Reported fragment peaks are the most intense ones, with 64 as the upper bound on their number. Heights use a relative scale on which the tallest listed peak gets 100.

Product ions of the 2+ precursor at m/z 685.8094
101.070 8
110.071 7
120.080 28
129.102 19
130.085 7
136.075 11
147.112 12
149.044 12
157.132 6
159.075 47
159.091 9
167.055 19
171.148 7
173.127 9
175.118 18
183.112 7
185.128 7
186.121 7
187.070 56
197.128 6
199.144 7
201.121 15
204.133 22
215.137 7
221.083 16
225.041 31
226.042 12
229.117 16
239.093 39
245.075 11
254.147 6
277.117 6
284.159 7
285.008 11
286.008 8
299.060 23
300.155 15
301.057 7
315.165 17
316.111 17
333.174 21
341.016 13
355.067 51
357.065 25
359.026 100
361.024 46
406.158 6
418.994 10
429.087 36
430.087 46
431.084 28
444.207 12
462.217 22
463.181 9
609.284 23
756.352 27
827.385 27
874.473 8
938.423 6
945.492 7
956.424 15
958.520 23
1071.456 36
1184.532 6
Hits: no peptide assigned
Measured neutral mass: 1369.604 Da

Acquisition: For digestion, trypsin was used. Measured on Q Exactive HF-X.